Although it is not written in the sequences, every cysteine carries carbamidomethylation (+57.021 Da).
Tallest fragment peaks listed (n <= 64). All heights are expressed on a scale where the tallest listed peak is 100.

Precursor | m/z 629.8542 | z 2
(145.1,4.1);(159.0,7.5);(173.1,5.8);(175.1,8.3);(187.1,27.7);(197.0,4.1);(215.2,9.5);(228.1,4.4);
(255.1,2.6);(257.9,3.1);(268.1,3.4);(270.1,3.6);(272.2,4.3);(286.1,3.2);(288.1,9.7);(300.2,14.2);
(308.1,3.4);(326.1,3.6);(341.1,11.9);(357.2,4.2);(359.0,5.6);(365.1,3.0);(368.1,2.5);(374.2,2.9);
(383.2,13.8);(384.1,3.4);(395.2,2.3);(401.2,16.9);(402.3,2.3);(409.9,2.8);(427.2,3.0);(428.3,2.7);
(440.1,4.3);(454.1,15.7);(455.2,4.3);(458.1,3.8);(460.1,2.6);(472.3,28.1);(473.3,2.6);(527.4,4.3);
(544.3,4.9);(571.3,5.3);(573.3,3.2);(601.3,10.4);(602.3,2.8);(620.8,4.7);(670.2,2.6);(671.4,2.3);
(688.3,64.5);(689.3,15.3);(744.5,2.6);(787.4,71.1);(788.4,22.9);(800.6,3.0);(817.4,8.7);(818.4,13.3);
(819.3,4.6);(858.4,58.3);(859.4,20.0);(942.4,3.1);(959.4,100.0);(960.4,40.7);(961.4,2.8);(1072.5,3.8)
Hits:
  DAITAVSEAIIR (99%)
Modifications: none; Elemental formula: C54H95N15O19; Precursor error: +0.8 ppm; Intensity explained: 79%; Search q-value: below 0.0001; Protein: Chaperone protein ClpB (clpB, D6GPV1); Protein's organism: Filifactor alocis; Precursor neutral mass: 1257.694 Da; Residues whose order the peaks leave open: D1-A2, E8-I10
Fragment annotation: 175.1 y1 | 288.1 y2 | 601.3 y5 | 688.3 y6 | 787.4 y7 | 858.4 y8 | 959.4 y9 | 1072.5 y10 | 187.1 b2 | 300.2 b3 | 571.3 b6 | 270.1 y2-H2O | 942.4 y9-NH3 | 383.2 b4-H2O | 454.1 b5-H2O | 159.0 a2 | 272.2 a3 | 401.2 b4 or y3 | 472.3 b5 or y4 | 620.8 precursor-H2O^2 | 384.1 b4-H2O isotope | 455.2 b5-H2O isotope | 602.3 y5 isotope | 689.3 y6 isotope | 788.4 y7 isotope | 859.4 y8 isotope | 960.4 y9 isotope

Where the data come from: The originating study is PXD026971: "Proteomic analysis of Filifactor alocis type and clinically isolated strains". Sample origin: Filifactor alocis. Plate-grown cells (FAA, anaerobic, 3 days) suspended in PBS, digested with PreOmics iST kit; nano-LC C18 (EASY-Spray) 110 min gradient, Orbitrap Fusion DDA, HCD ion trap MS/MS; pooled reference sample for Progenesis label-free quantification. Recorded for this sample: material: cells; medium: fastidious anaerobe agar; time: 3 days; extract: tryptic digest (PreOmics iST). Peptides were produced with trypsin as the protease. Fragmentation was carried out by HCD, with Orbitrap Fusion as the instrument. The fragment scans are low resolution (about ±0.5 m/z).